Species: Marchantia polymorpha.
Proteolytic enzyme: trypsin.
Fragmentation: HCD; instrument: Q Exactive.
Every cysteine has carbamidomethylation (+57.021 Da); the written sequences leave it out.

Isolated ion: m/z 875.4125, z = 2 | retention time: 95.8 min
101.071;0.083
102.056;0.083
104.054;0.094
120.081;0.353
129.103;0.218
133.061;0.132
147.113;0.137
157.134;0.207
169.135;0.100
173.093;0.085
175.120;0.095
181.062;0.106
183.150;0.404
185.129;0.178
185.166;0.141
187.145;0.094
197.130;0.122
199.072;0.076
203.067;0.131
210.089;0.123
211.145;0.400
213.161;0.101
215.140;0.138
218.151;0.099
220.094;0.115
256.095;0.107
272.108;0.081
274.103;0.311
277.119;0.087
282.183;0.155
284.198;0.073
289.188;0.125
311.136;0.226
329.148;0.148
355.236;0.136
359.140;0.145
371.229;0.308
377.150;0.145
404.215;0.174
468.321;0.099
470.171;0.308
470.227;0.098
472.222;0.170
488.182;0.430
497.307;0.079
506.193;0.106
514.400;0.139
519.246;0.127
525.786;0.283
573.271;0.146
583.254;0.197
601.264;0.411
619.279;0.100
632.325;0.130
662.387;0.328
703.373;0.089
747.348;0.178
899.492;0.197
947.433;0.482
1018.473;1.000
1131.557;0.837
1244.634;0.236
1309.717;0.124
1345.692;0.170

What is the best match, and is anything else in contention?
ESGMTIIAAEDLDDAAK, near certain

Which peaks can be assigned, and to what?
147.113 [y1 +K] | 218.151 [y2 +A] | 289.188 [y3 +A] | 404.215 [y4 +D] | 519.246 [y5 +D] | 632.325 [y6 +L] | 747.348 [y7 +D] | 947.433 [y9 +AE] | 1018.473 [y10 +A] | 1131.557 [y11 +I] | 1244.634 [y12 +I] | 1345.692 [y13 +T] | 274.103 [b3 +ESG] | 506.193 [b5 +MT] | 619.279 [b6 +I] | 129.103 [y1-H2O] | 199.072 [b2-H2O] | 256.095 [b3-H2O] | 488.182 [b5-H2O] | 601.264 [b6-H2O] | 102.056 [a1] | 157.134 [int. IA-CO] | 185.129 [int. IA] | 187.145 [int. TI-CO] | 197.130 [int. TI-H2O] | 215.140 [int. TI] | 377.150 [int. SGMT] | 104.054 [imm. M]

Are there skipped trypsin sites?
Zero missed sites.

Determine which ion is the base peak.
For m/z 1018.473, the assignment is y10: the last 10 residues (AAEDLDDAAK), charge 1+.

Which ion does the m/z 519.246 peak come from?
The ion at m/z 519.246 is y5, corresponding to the last 5 residues (DDAAK), charge 1+.

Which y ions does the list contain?
y1, y2, y3, y4, y5, y6, y7, y9, y10, y11, y12 and y13.